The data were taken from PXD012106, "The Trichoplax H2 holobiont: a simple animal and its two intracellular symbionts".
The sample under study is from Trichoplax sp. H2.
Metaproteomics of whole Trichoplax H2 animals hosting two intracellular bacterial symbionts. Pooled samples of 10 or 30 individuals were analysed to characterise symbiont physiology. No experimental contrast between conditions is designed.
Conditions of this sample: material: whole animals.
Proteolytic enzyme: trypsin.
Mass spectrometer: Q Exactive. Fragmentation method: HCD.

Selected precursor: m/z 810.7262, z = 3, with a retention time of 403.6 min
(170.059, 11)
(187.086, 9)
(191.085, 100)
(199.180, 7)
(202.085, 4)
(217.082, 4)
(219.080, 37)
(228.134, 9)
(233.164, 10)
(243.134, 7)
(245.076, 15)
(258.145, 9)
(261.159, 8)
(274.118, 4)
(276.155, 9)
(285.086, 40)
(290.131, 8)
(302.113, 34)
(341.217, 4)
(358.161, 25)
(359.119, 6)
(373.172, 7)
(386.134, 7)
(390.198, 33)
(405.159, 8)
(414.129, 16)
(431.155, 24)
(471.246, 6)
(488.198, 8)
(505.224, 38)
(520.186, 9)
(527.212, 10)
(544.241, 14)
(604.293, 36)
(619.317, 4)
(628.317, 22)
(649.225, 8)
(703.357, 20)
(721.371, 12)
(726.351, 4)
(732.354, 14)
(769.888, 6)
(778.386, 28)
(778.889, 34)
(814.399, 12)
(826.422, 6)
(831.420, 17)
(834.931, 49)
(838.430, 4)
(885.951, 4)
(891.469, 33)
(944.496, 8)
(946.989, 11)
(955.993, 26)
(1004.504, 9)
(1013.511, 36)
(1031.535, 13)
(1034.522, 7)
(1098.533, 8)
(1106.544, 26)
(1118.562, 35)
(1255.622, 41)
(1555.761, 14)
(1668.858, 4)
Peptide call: SMWDELINSVHSSIQVVDNEK
Confidence: 99%
Modified residues: none
Elemental formula: C104H164N28O37S
Calculated mass: 2429.1533 Da
Share of listed intensity explained: 85%
Bond coverage: 17 of 20
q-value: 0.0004
Precursor neutral mass: 2429.157 Da
Fragment assignments:
  187.09 y3-NH3++
  191.09 a2
  217.08 int. DE-CO
  219.08 b2
  228.13 int. IN
  243.13 int. EL
  245.08 int. DE
  258.15 y2-H2O
  274.12 int. WD-CO
  276.16 y2
  302.11 int. WD
  341.22 int. LIN
  358.16 int. DEL
  359.12 int. DNE
  373.17 y3-NH3
  390.20 y3
  405.16 b3
  431.16 int. WDE
  471.25 int. DELI
  488.20 y4-NH3
  505.22 y4
  520.19 b4
  544.24 int. WDEL
  604.29 y5
  619.32 y11-H2O++
  628.32 y11++
  649.23 b5
  703.36 y6
  721.37 y13++
  778.39 y14++
  778.89 y14++ isotope
  814.40 y7-NH3
  826.42 y15-NH3++
  831.42 y7
  834.93 y15++
  891.47 y16++
  944.50 y8
  946.99 y17-H2O++
  955.99 y17++
  1004.50 y18-H2O++
  1013.51 y18++
  1031.54 y9
  1106.54 y19++
  1118.56 y10
  1255.62 y11
  1555.76 y14
  1668.86 y15